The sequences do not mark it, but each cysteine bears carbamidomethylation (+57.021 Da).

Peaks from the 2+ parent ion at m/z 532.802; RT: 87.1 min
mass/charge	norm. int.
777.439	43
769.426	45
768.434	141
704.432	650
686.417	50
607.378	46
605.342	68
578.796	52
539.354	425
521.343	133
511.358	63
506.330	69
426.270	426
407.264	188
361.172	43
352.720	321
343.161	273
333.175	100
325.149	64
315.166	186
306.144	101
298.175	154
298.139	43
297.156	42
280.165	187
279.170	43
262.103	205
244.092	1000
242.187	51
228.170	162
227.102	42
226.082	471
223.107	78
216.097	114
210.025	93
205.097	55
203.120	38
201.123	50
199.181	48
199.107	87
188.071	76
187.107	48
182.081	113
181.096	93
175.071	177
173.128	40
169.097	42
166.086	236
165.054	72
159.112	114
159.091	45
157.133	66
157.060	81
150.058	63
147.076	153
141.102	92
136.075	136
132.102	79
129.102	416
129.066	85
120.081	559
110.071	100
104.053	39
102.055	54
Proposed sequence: SSSVPTVKLF
How sure: 99%
Modifications: none
Elemental formula: C49H81N11O15
Calculated mass: 1063.5914 Da
Bonds covered: 8 of 9
Neutral mass: 1063.589 Da
Order not fixed by the main ion series: none
Ion assignments: immonium F (120.081); a2+ (147.076); b2-H2O+ (157.060); int SV-CO (159.112); y1+ (166.086); int SV-H2O (169.097); int TV-CO (173.128); b2+ (175.071); int PT-H2O (181.096); int SV (187.107); int PT (199.107); int TV (201.123); int VK (228.170); int KL (242.187); b3-H2O+ (244.092); b3+ (262.103); y2+ (279.170); int VPT-H2O (280.165); int VPT (298.175); a4+ (333.175); b4-H2O+ (343.161); y6++ (352.720); b4+ (361.172); y3+ (407.264); int PTVK (426.270); y4+ (506.330); int PTVKL (539.354); y5+ (607.378); y6-H2O+ (686.417); y6+ (704.432)

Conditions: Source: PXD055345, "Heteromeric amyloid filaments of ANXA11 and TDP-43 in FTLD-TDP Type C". The sample was sourced from Homo sapiens. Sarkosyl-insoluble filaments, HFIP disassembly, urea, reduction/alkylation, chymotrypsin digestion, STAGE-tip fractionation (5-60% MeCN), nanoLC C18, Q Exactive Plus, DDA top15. Sample details: material: prefrontal cortex, sarkosyl-insoluble filament extract; clinical group: FTLD-TDP type C; extract: sarkosyl-insoluble, chymotrypsin digest; fraction: 1. The digesting enzyme was chymotrypsin. MS instrument: Q Exactive Plus | fragmentation: HCD.